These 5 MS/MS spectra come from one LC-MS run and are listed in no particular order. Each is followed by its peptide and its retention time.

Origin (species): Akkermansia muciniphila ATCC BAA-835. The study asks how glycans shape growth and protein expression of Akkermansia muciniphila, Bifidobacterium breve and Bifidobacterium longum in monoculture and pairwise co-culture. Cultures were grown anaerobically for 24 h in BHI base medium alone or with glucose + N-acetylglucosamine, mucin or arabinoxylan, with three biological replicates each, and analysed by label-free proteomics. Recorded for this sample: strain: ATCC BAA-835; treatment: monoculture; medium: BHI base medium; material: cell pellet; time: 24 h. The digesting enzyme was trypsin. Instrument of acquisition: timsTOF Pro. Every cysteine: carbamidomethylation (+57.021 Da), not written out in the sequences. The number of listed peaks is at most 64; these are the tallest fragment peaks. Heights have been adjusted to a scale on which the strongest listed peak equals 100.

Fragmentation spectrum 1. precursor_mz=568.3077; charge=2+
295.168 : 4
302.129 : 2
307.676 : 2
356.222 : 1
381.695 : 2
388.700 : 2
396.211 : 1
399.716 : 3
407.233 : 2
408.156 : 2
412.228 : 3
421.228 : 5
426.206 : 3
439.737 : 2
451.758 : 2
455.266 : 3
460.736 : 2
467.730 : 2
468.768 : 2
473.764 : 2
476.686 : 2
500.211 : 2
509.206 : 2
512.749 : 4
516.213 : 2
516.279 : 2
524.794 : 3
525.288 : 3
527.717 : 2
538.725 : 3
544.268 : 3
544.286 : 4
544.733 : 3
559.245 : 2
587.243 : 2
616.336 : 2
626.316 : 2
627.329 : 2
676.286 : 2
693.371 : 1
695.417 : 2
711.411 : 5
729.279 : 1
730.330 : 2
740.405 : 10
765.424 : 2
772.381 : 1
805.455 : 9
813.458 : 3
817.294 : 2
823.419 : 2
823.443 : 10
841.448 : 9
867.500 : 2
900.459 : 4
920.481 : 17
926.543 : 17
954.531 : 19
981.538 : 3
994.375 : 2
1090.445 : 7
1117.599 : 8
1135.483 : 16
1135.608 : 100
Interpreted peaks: y2 +LY 295.168; y3 +T 396.211; y7 805.455; y8 +D 920.481; y9^2+ +K 524.794; b5 544.286; b7 +PV 740.405; b8 +T 841.448; b8^2+ 421.228; b9 +L 954.531; y9-NH3^2+ 516.279; b8-H2O 823.443; b8-H2O^2+ 412.228; b9-H2O^2+ 468.768; a8 813.458; a9 926.543; parent 1135.608; internal DGRP 426.206
Candidate sequences:
1. SKDGRPVTLY - 99%
Recorded at 11.5 min

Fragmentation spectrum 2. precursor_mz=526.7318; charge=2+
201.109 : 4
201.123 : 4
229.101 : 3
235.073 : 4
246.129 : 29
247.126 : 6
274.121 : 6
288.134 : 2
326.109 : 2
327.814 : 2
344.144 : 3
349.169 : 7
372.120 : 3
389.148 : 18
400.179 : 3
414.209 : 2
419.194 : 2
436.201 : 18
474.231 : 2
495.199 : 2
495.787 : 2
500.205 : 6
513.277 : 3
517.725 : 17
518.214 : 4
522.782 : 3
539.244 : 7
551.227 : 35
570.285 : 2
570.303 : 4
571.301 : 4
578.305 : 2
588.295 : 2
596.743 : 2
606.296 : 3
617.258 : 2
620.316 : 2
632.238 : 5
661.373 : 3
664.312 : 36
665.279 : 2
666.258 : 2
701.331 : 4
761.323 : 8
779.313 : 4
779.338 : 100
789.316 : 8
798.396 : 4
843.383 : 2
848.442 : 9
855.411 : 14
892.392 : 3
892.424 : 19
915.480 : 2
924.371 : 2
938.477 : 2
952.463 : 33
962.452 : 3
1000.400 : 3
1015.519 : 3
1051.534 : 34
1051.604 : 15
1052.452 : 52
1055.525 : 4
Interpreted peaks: y3 +SDK 349.169; y4 +S 436.201; y5 +D 551.227; y6 +I 664.312; y7 +D 779.338; y8 +L 892.424; b2 +CL 274.121; b3 +D 389.148; b5 +ID 617.258; y7-H2O 761.323; a2 246.129; parent-H2O^2+ 517.725; parent-NH3^2+ 518.214; parent 1052.452; internal DID 344.144
Candidate sequences:
1. CLDIDSSDK - 99%
Recorded at 10.8 min

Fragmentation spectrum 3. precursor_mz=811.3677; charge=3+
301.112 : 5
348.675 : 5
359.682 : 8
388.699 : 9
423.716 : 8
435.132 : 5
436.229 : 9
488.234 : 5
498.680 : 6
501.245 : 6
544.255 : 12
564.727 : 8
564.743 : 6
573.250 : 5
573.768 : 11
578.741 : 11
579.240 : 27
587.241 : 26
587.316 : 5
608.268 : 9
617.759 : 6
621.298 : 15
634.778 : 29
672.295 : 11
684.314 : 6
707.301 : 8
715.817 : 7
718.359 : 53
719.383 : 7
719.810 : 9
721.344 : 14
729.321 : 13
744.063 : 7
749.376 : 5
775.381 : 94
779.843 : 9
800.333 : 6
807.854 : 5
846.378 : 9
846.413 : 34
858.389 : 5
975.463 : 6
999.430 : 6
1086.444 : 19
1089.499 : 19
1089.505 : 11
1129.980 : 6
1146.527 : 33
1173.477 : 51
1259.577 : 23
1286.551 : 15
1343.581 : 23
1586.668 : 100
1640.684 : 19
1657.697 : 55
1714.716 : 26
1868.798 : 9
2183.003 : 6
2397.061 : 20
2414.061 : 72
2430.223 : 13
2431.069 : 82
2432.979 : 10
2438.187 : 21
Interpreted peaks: y3 +NFR 436.229; y5 +GQ 621.298; y6 +P 718.359; y6^2+ 359.682; y7 +G 775.381; y8 +A 846.413; y8^2+ 423.716; y9 +E 975.463; y9^2+ 488.234; y10 +N 1089.505; y11 +G 1146.527; y11^2+ 573.768; b5 608.268; b6 +I 721.344; b8 +M(+15.99)W(+31.99) 1086.444; b9 +S 1173.477; b9^2+ 587.241; b10 +L 1286.551; b11 +G 1343.581; b11^2+ 672.295; b12^2+ +N 729.321; b13 +E 1586.668; b14 +A 1657.697; b15 +G 1714.716; b17 +PG 1868.798; b10-H2O^2+ 634.778; b14-NH3 1640.684; internal GNE 301.112
Candidate sequences:
1. NHPCVIM(+15.99)W(+31.99)SLGNEAGPGQNFR - 90%
Recorded at 17.4 min

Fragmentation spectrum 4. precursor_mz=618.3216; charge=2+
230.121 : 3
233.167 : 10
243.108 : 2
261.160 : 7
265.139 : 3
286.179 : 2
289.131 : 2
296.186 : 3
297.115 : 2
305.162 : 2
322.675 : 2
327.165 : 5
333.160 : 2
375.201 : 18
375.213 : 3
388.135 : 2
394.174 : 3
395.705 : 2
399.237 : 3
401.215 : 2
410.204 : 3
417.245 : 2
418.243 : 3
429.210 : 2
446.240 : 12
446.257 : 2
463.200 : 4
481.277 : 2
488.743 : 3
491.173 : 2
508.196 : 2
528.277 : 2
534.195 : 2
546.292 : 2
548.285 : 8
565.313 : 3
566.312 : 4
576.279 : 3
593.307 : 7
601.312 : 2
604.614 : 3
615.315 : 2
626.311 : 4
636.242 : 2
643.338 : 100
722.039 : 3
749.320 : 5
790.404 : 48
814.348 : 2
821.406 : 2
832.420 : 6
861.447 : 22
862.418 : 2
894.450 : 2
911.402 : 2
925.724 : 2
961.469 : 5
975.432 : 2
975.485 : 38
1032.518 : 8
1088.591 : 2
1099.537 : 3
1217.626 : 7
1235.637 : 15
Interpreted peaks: y3 +EIR 417.245; y4 +E 546.292; y5 +P 643.338; y6 +F 790.404; y6^2+ 395.705; y7 +A 861.447; y8 +N 975.485; y9 +L 1088.591; b2 +FL 261.160; b3 +N 375.201; b4 +A 446.240; b5 +F 593.307; y3-H2O 399.237; y4-H2O 528.277; y5-NH3 626.311; b4-NH3 429.210; b5-NH3 576.279; a2 233.167; a4 418.243; a5 565.313; parent 1235.637
Candidate sequences:
1. FLNAFPEEIR - 99%
Recorded at 19.6 min

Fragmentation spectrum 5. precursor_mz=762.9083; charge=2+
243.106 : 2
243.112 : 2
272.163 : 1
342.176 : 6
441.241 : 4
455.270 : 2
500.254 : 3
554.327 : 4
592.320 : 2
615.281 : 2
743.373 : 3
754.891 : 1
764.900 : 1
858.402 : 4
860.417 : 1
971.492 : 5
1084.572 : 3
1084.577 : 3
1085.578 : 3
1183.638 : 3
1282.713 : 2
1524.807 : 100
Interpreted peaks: y4 500.254; y5 +D 615.281; y6 +K 743.373; y7 +D 858.402; y8 +I 971.492; y9 +I 1084.572; y10 +V 1183.638; y10^2+ 592.320; y11 +V 1282.713; b3 +GNA 243.106; b4 +V 342.176; b5 +V 441.241; b6 +I 554.327; parent 1524.807; y9 iso1 1085.578
Candidate sequences:
1. GNAVVIIDKDNNPR - 99%
Recorded at 14.6 min